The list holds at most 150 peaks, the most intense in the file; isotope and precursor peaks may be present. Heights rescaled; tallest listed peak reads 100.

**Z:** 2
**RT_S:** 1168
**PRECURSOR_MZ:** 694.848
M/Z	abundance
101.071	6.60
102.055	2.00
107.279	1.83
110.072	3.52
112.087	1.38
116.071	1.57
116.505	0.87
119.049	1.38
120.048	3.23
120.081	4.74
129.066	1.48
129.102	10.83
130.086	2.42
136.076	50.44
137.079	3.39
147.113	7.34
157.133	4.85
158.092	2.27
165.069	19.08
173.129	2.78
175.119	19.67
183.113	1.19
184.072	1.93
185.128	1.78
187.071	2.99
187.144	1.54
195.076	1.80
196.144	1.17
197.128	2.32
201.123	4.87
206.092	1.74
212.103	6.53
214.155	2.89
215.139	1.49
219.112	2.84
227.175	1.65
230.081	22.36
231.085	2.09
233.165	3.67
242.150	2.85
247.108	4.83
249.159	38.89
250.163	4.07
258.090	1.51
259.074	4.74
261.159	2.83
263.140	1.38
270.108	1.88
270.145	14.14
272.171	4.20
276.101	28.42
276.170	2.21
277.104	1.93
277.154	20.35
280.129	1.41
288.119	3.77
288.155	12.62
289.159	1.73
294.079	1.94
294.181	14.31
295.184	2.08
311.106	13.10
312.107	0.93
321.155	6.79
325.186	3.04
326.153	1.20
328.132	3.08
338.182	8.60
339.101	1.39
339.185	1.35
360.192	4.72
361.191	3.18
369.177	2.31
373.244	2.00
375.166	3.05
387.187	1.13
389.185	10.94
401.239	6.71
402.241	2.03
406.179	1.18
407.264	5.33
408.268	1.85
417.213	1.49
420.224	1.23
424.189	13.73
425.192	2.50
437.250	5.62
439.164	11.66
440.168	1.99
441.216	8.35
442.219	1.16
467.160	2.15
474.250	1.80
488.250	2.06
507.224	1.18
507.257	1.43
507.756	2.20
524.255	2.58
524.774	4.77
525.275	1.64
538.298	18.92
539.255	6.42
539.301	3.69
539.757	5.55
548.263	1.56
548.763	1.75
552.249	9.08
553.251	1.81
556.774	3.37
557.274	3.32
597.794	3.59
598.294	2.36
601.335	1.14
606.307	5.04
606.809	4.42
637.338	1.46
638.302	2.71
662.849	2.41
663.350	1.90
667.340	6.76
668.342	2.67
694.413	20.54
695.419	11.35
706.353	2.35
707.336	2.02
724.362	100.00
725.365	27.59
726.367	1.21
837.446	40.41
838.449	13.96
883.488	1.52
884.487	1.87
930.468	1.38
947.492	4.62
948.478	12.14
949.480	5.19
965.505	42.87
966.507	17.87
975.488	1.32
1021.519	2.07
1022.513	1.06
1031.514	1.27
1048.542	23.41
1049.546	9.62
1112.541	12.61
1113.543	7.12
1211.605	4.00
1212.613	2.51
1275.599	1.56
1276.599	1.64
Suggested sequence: IYM(+15.99)QIGETVYR (firm, 99%)
Formula: C62H97N15O19S | Monoisotopic mass: 1387.6806 Da | Intensity explained: 70% | Cleavages seen: 10 of 10 | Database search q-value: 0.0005 | Protein: Zinc-ribbon domain-containing protein (Cthe_2090, A3DH68) | Protein positions: 45-55 | Residues whose order the peaks leave open: none
Labelled peaks: 724.362 -> y6; 136.076 -> imm Y; 965.505 -> y8; 837.446 -> y7; 249.159 -> a2; 276.101 -> int. M(+15.99)Q; 725.365 -> y6 iso1; 1048.542 -> y9-CH4SO; 277.154 -> b2; 175.119 -> y1; 538.298 -> y4; 966.507 -> y8 iso1; 838.449 -> y7 iso1; 424.189 -> b3; 311.106 -> int. YM(+15.99); 1112.541 -> y9; 948.478 -> y8-NH3; 439.164 -> int. YM(+15.99)Q; 389.185 -> int. M(+15.99)QI; 1049.546 -> y9-CH4SO iso1; 552.249 -> b4; 338.182 -> y2; 1113.543 -> y9 iso1; 321.155 -> y2-NH3; 667.340 -> y5; 101.071 -> imm Q; 437.250 -> y3; 949.480 -> y8-NH3 iso1; 606.307 -> y10-CH4SO^2; 201.123 -> int. TV; 524.774 -> y9-CH4SO^2; 360.192 -> b3-CH4SO; 947.492 -> y8-H2O; 606.809 -> y10-CH4SO^2 iso1; 250.163 -> a2 iso1; 1211.605 -> y10-CH4SO; 288.119 -> int. GET; 539.301 -> y4 iso1; 137.079 -> imm Y iso1; 556.774 -> y9^2; 557.274 -> y9^2 iso1; 187.071 -> int. GE; 214.155 -> int. QI-CO; 242.150 -> int. QI; 173.129 -> int. TV-CO; 638.302 -> y10^2; 668.342 -> y5 iso1; 524.255 -> a4; 1212.613 -> y10-CH4SO iso1; 425.192 -> b3 iso1; 662.849 -> prec-CH4SO^2; 706.353 -> y6-H2O; 158.092 -> y1-NH3; 488.250 -> b4-CH4SO; 707.336 -> y6-NH3; 102.055 -> imm E; 440.168 -> int. YM(+15.99)Q iso1; 277.104 -> int. M(+15.99)Q iso1; 663.350 -> prec-CH4SO^2 iso1; 270.108 -> int. GET-H2O; 553.251 -> b4 iso1; 474.250 -> y8-H2O^2; 548.763 -> y9-NH3^2 iso1; 1276.599 -> y10 iso1; 525.275 -> y9-CH4SO^2 iso1; 1275.599 -> y10; 548.263 -> y9-NH3^2; 112.087 -> imm R-NH3; 263.140 -> int. VY; 339.185 -> y2 iso1; 420.224 -> y3-NH3; 726.367 -> y6 iso2; 183.113 -> int. TV-H2O; 406.179 -> b3-H2O; 601.335 -> b5-CH4SO; 387.187 -> int. GETV; 312.107 -> int. YM(+15.99) iso1

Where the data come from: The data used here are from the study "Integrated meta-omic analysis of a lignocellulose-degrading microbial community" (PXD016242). Sample details: organism: SEM1b microbial consortium (Ruminiclostridium thermocellum, Coprothermobacter proteolyticus, Methanothermobacter thermautotrophicus and others); material: cells from culture; medium: spruce cellulose medium; time: 13 h. The proteins underwent trypsin digestion. Mass spectrometer: Q Exactive. Fragmentation method: HCD.